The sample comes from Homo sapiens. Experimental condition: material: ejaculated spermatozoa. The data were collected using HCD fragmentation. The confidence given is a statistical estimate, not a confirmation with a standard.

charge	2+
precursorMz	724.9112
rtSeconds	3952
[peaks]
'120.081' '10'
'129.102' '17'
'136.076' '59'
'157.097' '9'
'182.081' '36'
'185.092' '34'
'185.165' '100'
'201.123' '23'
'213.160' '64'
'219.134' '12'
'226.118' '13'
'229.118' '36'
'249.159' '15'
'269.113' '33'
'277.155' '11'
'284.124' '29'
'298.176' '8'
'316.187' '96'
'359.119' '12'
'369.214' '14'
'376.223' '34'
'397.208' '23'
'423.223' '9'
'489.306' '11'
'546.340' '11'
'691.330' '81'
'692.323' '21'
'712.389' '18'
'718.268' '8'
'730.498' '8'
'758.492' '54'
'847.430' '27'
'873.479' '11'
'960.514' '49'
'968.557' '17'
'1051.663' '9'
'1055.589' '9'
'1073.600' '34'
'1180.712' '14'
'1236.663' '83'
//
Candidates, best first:
#1 LVYLLRPPVESY | 0.99
Backbone bonds with an ion: 8 of 11
Protein match: Golgi-associated RAB2 interactor protein 3 (GARIN3, Q8TC56)
Residues: 171-182
Species: Homo sapiens
Precursor neutral mass: 1447.808 Da
Order taken from the database: L1-V2, P7-V9
Annotation: 185.165 -> a(2), 1236.663 -> y(10), 691.330 -> y(6), 213.160 -> b(2), 136.076 -> imm. Y, 758.492 -> b(6), 960.514 -> y(8), 229.118 -> VE internal, 182.081 -> y(1), 376.223 -> b(3), 1073.600 -> y(9), 269.113 -> y(2), 847.430 -> y(7), 201.123 -> VE-CO internal, 249.159 -> YL-CO internal, 1180.712 -> b(10), 277.155 -> YL internal, 546.340 -> YLLR internal, 489.306 -> b(4), 1055.589 -> y(9)-H2O, 423.223 -> PPVE internal, 1051.663 -> b(9), 730.498 -> a(6)